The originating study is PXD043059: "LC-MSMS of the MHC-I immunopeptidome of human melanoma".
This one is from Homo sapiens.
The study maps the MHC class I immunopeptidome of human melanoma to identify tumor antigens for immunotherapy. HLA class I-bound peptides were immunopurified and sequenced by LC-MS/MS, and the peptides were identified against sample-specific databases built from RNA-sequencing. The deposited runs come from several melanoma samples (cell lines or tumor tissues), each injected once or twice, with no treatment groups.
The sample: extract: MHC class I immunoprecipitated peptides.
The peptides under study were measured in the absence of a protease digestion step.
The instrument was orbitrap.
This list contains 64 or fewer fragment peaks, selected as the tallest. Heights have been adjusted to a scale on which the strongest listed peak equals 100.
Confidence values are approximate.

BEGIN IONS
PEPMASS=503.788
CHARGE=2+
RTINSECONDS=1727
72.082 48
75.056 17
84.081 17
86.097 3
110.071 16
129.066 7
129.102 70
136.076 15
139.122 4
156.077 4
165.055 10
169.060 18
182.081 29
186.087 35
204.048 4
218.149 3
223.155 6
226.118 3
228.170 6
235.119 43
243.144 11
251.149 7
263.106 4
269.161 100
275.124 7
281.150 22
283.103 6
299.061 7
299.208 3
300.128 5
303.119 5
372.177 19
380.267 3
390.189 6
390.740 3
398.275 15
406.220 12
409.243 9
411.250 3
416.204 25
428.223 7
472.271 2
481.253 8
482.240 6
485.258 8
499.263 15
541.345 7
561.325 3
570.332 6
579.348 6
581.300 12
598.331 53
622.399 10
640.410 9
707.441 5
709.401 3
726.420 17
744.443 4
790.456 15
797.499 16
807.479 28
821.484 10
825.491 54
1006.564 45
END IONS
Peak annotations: 182.08 (y1 +Y); 281.15 (y2 +V); 409.24 (y3 +K); 579.35 (y5 +AV); 707.44 (y6 +K); 821.48 (y7 +N); 411.25 (y7(2+)); 186.09 (b2 +GQ); 300.13 (b3 +N); 428.22 (b4 +K); 499.26 (b5 +A); 598.33 (b6 +V); 726.42 (b7 +K); 825.49 (b8 +V); 169.06 (b2-NH3); 283.10 (b3-NH3); 481.25 (b5-H2O); 482.24 (b5-NH3); 581.30 (b6-NH3); 709.40 (b7-NH3); 807.48 (b8-H2O); 570.33 (a6); 797.50 (a8); 1006.56 (precursor); 228.17 (internal VK); 243.14 (internal NK); 299.21 (internal KAV); 398.28 (internal AVKV); 72.08 (Imm-V); 84.08 (Imm-K-NH3); 136.08 (Imm-Y)
Candidate sequences:
  GQNKAVKVY (confident)
Modified residues: none; Formula: C45H75N13O13; Calculated mass: 1005.5607 Da; Explained intensity: 54%; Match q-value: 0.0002; Protein match: Chromodomain-helicase-DNA-binding protein 9 (CHD9, Q3L8U1); Precursor neutral mass: 1005.561 Da